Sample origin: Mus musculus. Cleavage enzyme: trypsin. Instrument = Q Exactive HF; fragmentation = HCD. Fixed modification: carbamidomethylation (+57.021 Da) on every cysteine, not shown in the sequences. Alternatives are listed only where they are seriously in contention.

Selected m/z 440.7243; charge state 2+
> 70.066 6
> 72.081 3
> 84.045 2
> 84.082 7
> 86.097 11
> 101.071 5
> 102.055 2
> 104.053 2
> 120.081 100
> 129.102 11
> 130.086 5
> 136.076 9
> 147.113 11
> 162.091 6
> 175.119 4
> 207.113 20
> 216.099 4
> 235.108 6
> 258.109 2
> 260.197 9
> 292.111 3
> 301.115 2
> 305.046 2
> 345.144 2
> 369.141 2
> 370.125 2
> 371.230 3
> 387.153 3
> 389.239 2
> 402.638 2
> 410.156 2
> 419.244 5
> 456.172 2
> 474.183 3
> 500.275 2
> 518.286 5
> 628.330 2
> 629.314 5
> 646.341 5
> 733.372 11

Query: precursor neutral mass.
With 1.00728 as the proton mass, (m/z − 1.00728) × 2 = 879.434 Da.

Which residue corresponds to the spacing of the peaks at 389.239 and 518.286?
Observed 129.047, residue mass 129.043, matched to glutamate (E).

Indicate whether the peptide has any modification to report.
No modification to report.

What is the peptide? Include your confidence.
FSQEEIK
Reliability: very high

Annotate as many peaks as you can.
[(84.045, "imm. E-H2O"), (84.082, "imm. K-NH3"), (86.097, "imm. L/I"), (101.071, "imm. Q"), (102.055, "imm. E"), (120.081, "imm. F"), (129.102, "y1-H2O"), (130.086, "y1-NH3"), (147.113, "y1"), (207.113, "a2"), (216.099, "internal SQ"), (235.108, "b2"), (258.109, "internal QE"), (260.197, "y2"), (369.141, "internal QEE-H2O"), (371.230, "y3-H2O"), (387.153, "internal QEE"), (389.239, "y3"), (474.183, "internal SQEE"), (500.275, "y4-H2O"), (518.286, "y4"), (628.330, "y5-H2O"), (629.314, "y5-NH3"), (646.341, "y5"), (733.372, "y6")]

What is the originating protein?
Myosin regulatory light chain 11 (Myl11, P97457), residues 131 to 137; the same sequence is also encoded elsewhere (other genes: 2).

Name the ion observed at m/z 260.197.
mz=260.197; ion=y2; description=the last 2 residues (IK), charge 1+

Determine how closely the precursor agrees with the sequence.
theoretical_mz=440.7242; error=+0.3 ppm.